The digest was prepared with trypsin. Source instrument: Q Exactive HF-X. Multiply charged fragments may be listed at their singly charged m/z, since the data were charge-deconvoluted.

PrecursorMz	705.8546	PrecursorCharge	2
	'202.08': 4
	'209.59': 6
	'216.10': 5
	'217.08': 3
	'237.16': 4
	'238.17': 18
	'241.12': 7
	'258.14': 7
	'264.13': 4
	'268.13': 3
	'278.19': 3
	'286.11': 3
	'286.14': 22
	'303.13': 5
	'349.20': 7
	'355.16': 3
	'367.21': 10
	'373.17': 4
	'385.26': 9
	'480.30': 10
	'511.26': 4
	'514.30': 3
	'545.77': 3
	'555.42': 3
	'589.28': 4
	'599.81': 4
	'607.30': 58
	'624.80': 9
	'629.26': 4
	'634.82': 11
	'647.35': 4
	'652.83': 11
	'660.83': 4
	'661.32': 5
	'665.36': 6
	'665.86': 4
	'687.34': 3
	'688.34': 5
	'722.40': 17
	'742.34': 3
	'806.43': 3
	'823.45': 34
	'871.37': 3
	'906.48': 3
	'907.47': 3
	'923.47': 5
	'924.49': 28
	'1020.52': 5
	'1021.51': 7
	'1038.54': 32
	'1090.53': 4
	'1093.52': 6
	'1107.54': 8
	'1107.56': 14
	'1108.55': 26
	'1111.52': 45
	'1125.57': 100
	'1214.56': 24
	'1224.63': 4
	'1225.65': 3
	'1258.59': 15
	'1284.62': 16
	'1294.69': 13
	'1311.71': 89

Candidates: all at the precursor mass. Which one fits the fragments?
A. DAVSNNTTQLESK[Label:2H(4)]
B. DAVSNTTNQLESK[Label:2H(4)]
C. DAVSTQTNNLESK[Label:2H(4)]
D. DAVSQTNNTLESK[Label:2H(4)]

Candidate B.

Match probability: 99%
Interpreted peaks: int(SN) at 202.08, int(NT) at 216.10, int(ES) at 217.08, y2 at 238.17, a3 at 258.14, b3-H2O at 268.13, b3 at 286.14, int(SNT) at 303.13, y3-H2O at 349.20, b4-H2O at 355.16, y3 at 367.21, b4 at 373.17, y4 at 480.30, y9-NH3 2+ at 511.26, y6 at 722.40, y7-NH3 at 806.43, y7 at 823.45, y8-H2O at 906.48, y8-NH3 at 907.47, y8 at 924.49, y9-H2O at 1020.52, y9-NH3 at 1021.51, y9 at 1038.54, y10-H2O at 1107.56, y10-NH3 at 1108.55, y10 at 1125.57, y11 at 1224.63, y11 M+1 at 1225.65